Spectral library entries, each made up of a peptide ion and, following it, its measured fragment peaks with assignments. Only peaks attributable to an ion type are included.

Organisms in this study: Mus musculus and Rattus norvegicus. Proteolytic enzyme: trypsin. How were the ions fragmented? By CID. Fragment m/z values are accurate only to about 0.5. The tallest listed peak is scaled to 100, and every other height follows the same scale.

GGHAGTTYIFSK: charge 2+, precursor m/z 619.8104
234.03 Th, 26 b3-18 or y2
252.08 Th, 18 b3
295.13 Th, 8 a4
323.10 Th, 16 b4
380.23 Th, 6 b5
381.23 Th, 18 y3
463.30 Th, 4 b6-18
481.25 Th, 6 b6
562.80 Th, 100 y10^2
582.26 Th, 9 b7
657.31 Th, 9 y5
745.38 Th, 9 b8
758.32 Th, 16 y6
858.44 Th, 17 b9
898.50 Th, 9 y8-18
916.47 Th, 98 y8
917.40 Th, 7 y8 M+1
969.54 Th, 9 y9-18
987.53 Th, 64 y9
988.49 Th, 5 y9 M+1
1005.51 Th, 14 b10
1074.52 Th, 4 b11-18
1092.59 Th, 6 b11
Match confidence: 99%

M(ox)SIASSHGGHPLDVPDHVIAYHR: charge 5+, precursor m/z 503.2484
348.16 Th, 9 b3
511.49 Th, 58 y13^3
546.31 Th, 45 y4
547.37 Th, 14 y4 M+1
653.80 Th, 11 b13^2
659.37 Th, 100 y5
660.36 Th, 40 y5 M+1
661.51 Th, 63 y11^2
809.61 Th, 13 b16^2
Match confidence: 99%

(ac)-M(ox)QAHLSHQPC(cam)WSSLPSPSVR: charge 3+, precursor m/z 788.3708
458.21 Th, 4 y4
496.35 Th, 11 b8^2
526.18 Th, 5 b4
545.31 Th, 4 y5
624.86 Th, 23 b10^2
639.36 Th, 7 b5
642.37 Th, 100 y6
643.37 Th, 18 y6 M+1
687.02 Th, 30 y12^2
717.88 Th, 12 b11^2
726.23 Th, 11 b6
741.98 Th, 14 y13-18^2
752.53 Th, 17 b12-18^2
755.66 Th, 28 y7
756.59 Th, 13 y7 M+1
761.45 Th, 18 b12^2
795.98 Th, 27 b13-18^2
842.42 Th, 20 y8
843.55 Th, 7 y8 M+1
852.55 Th, 40 b14-18^2
861.70 Th, 8 b14^2
863.44 Th, 10 b7
929.61 Th, 22 y9
930.58 Th, 8 y9 M+1
988.22 Th, 13 y17^2
991.44 Th, 34 b8
992.53 Th, 13 b8 M+1
1115.58 Th, 10 y10
1116.60 Th, 4 y10 M+1
1372.77 Th, 11 y12
1373.73 Th, 6 y12 M+1
Match confidence: 99%

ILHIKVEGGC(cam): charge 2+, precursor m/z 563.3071
179.03 Th, 3 y1
293.06 Th, 3 y3
346.21 Th, 4 b3-18
364.24 Th, 16 b3
450.25 Th, 100 y8^2
477.37 Th, 5 b4
506.83 Th, 14 y9^2
649.30 Th, 23 y6
650.24 Th, 2 y6 M+1
686.51 Th, 2 b6-18
704.53 Th, 4 b6
705.53 Th, 2 b6 M+1
745.37 Th, 4 y7-17
762.38 Th, 29 y7
763.32 Th, 2 y7 M+1
833.55 Th, 6 b7
899.41 Th, 13 y8
900.26 Th, 1 y8 M+1
947.60 Th, 4 b9
Match confidence: 99%